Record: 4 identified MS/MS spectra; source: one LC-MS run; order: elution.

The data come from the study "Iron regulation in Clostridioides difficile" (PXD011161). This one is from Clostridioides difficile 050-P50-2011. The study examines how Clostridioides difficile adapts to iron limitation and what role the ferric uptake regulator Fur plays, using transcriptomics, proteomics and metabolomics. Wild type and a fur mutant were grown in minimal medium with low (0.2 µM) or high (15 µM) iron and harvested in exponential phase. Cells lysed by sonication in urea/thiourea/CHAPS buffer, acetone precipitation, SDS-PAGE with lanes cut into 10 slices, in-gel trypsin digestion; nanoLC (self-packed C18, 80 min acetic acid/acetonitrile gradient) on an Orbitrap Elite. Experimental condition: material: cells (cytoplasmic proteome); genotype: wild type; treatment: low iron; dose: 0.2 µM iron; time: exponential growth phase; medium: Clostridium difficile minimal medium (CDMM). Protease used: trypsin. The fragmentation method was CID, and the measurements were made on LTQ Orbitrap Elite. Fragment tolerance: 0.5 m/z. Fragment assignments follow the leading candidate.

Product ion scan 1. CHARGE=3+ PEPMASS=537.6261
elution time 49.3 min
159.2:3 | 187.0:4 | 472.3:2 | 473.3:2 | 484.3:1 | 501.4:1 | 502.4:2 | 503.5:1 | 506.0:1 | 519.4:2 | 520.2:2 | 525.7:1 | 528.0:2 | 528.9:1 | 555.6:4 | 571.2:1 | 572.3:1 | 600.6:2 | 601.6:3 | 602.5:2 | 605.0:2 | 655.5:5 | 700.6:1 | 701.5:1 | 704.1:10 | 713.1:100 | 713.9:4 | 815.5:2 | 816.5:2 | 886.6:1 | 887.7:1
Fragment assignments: 555.6 is y10 2+, 655.5 is y12 2+, 713.1 is y13 2+, 187.0 is b2, 601.6 is b6, 704.1 is y13-H2O 2+, 159.2 is a2
What it could be:
  SVDTVVFDKTGTLTK, high, 90%
Mass error: +0.1 ppm | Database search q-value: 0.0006 | Neutral mass: 1609.856 Da

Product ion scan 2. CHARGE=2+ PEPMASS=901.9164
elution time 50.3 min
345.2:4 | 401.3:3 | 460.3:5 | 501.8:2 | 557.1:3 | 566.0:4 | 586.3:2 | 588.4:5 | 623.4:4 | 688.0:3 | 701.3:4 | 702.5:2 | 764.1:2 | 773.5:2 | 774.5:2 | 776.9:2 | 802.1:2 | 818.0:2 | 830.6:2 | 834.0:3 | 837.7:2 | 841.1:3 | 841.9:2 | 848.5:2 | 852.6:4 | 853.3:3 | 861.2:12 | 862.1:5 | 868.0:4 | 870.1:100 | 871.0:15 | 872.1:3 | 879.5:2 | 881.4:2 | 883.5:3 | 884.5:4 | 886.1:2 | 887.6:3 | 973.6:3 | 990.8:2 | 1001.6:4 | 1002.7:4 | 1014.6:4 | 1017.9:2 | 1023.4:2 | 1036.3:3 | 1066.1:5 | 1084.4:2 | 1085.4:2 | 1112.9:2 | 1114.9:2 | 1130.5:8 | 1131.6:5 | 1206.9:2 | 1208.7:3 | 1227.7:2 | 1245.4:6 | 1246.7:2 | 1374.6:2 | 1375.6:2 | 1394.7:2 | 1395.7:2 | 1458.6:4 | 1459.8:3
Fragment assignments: 345.2 is y3, 460.3 is y4, 588.4 is y5, 701.3 is y6, 830.6 is y7, 887.6 is y8, 1001.6 is y9, 1130.5 is y10, 566.0 is y10 2+, 623.4 is y11 2+, 1374.6 is y12, 688.0 is y12 2+, 1458.6 is b13, 1084.4 is b10-H2O, 1085.4 is b10-NH3, 401.3 is a4, 1131.6 is y10 13C, 1375.6 is y12 13C, 1459.8 is b13 13C
What it could be:
  (-17.03)-QM(+15.99)GLEDENGEIKDLGR, very high, 99%
Mass error: +1.7 ppm | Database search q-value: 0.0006 | From protein: Permease (purP, A0AB74R5Q5) | Neutral mass: 1801.818 Da

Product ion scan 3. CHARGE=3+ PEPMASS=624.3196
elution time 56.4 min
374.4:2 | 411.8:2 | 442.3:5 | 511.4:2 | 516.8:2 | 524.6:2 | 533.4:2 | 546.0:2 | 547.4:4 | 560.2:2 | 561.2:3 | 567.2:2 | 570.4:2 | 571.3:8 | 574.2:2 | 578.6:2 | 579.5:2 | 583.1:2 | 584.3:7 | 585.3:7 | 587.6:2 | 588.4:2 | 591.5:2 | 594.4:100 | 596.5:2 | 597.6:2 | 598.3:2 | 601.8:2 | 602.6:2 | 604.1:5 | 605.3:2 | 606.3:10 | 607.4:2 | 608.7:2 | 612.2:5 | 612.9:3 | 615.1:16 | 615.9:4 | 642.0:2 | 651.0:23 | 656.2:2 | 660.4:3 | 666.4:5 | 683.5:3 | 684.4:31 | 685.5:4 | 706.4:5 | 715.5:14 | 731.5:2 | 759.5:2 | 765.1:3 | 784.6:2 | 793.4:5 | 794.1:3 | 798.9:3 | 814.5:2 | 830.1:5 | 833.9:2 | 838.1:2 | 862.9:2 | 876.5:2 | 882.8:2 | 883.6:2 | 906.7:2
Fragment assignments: 374.4 is y3, 584.3 is y5, 594.4 is y10 2+, 651.0 is y11 2+, 715.5 is y12 2+, 765.1 is y13 2+, 442.3 is b5, 571.3 is b6, 684.4 is b7, 685.5 is b7 13C
What it could be:
  GDLGVEIPTEEM(+15.99)PIVQK, very high, 99%
Mass error: -1.3 ppm | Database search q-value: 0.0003 | From protein: Pyruvate kinase (pyk, A0AB74R186) | Neutral mass: 1869.937 Da

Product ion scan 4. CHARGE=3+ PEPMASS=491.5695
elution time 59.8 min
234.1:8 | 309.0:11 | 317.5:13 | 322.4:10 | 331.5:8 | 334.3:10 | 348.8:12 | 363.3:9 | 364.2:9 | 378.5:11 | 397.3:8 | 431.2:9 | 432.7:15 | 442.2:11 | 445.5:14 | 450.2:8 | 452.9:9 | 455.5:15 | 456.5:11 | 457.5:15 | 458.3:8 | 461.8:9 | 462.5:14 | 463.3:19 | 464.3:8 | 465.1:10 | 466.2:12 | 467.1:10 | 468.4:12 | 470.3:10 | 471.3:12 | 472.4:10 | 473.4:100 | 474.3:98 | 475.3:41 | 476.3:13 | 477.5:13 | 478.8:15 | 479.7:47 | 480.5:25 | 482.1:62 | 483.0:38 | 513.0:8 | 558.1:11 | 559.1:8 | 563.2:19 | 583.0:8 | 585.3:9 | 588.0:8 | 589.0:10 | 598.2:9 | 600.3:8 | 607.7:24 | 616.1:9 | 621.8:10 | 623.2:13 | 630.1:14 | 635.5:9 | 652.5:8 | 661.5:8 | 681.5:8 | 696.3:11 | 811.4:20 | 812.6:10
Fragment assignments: 234.1 is y2, 696.3 is y6, 348.8 is y6 2+, 811.4 is y7, 331.5 is b6 2+, 432.7 is b8 2+, 563.2 is b5 or y10 2+
What it could be:
  M(+15.99)SLQSVDSIFDSK, high, 90%
Mass error: +0.1 ppm | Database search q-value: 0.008 | From protein: Alanine--tRNA ligase (alaS, Q18BE7) | Neutral mass: 1471.687 Da